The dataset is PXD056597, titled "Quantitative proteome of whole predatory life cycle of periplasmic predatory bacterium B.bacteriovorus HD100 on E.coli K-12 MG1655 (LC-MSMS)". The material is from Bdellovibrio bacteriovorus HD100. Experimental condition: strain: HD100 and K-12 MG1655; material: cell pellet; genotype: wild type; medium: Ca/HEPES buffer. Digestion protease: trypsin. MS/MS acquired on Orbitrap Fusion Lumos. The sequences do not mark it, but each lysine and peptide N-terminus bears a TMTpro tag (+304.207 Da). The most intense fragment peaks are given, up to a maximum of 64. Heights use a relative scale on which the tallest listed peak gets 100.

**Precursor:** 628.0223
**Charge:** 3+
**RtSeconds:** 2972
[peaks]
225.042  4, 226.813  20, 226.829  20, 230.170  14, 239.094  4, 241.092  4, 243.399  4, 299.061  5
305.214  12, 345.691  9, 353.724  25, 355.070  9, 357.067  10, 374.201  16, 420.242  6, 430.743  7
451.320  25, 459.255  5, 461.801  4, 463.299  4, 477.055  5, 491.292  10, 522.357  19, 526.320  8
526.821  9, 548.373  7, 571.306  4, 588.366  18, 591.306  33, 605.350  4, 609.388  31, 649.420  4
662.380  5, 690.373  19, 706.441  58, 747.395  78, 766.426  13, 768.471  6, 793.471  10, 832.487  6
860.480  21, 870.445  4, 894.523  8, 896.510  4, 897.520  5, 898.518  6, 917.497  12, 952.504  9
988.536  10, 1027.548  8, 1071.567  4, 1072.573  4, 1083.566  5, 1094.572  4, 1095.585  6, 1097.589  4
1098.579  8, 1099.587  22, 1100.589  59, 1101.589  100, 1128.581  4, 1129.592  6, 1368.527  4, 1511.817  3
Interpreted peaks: 747.395 -> b5, 706.441 -> y4, 591.306 -> b3, 609.388 -> y3, 451.320 -> y1, 353.724 -> y4++, 860.480 -> b6, 690.373 -> b4, 522.357 -> y2, 305.214 -> tag ion, 917.497 -> b7, 988.536 -> b8, 793.471 -> y5, 894.523 -> y6, 420.242 -> b1, 832.487 -> a6, 459.255 -> b2-H2O, 662.380 -> a4, 1072.573 -> b9-H2O isotope, 1071.567 -> b9-H2O
Assignment: DGNVGIGATSPSAK, secure
Formula: C68[13C]14H138N18[15N]4O27
Calculated mass: 1881.0453 Da
Precursor error: -0.1 ppm
Explained intensity: 45%
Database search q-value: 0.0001
Protein match: Cell wall surface anchor family protein (Bd0884, Q6MPH0)
Species: Bdellovibrio bacteriovorus
Measured neutral mass: 1881.045 Da
Stretches of unproven order: G2-N3